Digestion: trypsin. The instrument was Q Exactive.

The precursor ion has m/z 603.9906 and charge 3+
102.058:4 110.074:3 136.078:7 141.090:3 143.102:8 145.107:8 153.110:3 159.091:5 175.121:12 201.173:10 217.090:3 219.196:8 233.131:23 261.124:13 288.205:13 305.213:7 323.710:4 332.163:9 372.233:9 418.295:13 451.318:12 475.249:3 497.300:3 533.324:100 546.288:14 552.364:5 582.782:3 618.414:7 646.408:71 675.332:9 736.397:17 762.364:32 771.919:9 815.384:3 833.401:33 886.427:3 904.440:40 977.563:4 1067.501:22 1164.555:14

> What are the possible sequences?
(+304.21)-IDIPYAASEEELR
Est. probability: 99%

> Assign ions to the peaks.
imm Y 136.078, y_1 175.121, int. PY-CO 233.131, int. PY 261.124, y_2 288.205, cleaved tag 305.213, int. PYA 332.163, b_1 418.295, b_2 533.324, y_4 546.288, y_10 2+ 582.782, a_3 618.414, b_3 646.408, y_5 675.332, y_6 762.364, y_7-H2O 815.384, y_7 833.401, y_8-H2O 886.427, y_8 904.440, b_6 977.563, y_9 1067.501, y_10 1164.555

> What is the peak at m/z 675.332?
The ion y_5 gives the peak at m/z 675.332; it corresponds to the last 5 residues (EEELR), charge 1+.

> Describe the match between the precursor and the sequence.
The error is +2.0 ppm relative to the theoretical m/z of 603.9894.

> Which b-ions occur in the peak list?
b1, b2, b3 and b6.